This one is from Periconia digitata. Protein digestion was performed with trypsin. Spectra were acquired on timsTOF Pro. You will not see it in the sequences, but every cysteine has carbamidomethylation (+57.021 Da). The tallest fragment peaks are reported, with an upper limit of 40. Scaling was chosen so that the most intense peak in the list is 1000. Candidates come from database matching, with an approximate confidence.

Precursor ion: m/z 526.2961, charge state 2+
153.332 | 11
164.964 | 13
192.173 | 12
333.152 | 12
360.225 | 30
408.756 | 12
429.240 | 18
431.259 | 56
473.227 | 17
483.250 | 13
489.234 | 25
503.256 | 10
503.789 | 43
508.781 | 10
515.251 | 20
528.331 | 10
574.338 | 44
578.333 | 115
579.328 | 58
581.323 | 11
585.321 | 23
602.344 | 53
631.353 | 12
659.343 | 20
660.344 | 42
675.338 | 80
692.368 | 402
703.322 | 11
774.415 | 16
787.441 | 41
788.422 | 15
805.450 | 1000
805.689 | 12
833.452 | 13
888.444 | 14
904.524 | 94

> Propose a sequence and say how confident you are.
FVLNFAGVGK (confidence 0.99)

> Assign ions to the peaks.
805.450 -> y8; 692.368 -> b6; 578.333 -> y6; 904.524 -> y9; 675.338 -> b6-NH3; 431.259 -> y5; 360.225 -> b3; 788.422 -> y8-NH3; 888.444 -> b9-NH3; 333.152 -> int NFA

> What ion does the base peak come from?
Peak m/z 805.450 -> y8: the last 8 residues (LNFAGVGK), charge 1+.

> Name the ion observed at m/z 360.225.
m/z 360.225 is due to b3, that is, the first 3 residues (FVL), charge 1+.